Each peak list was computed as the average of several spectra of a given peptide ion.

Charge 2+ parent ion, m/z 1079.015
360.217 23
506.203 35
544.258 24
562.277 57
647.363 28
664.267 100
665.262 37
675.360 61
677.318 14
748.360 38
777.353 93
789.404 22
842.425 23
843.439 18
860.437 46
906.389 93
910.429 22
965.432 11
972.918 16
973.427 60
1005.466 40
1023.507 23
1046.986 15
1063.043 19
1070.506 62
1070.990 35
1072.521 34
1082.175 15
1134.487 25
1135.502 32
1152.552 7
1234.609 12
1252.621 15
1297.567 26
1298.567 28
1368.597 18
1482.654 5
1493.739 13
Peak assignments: 506.203 y_4, 664.267 y_6 +GT, 777.353 y_7 +L, 906.389 y_8 +E, 1005.466 y_9 +V, 1134.487 y_10 +E, 1297.567 y_11 +Y, 1368.597 y_12 +A, 1482.654 y_13 +N, 972.918 y_17++, 360.217 b_3 +VLF, 562.277 b_5 +SD, 675.360 b_6 +I, 789.404 b_7 +N, 860.437 b_8 +A, 1023.507 b_9 +Y, 1152.552 b_10 +E, 1493.739 b_13 +VEL, 544.258 b_5-H2O, 842.425 b_8-H2O, 1135.502 b_10-NH3, 1234.609 b_11-NH3, 647.363 a_6, 1070.506 precursor-NH3++, 665.262 y_6 M+1, 843.439 b_8-H2O M+1, 1070.990 precursor-NH3++ M+1, 1298.567 y_11 M+1
Peptide: VLFSDINAYEVELGTDDEK, very high, 99%
Chemical formula: C95H145N21O36; Intensity explained: 80%; Bonds covered: 12 of 18; Stretches of unproven order: V1-L2, S4-D5, G14-T15, D16-K19

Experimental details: The specimen is from Zea mays. Ions fragmented via CID.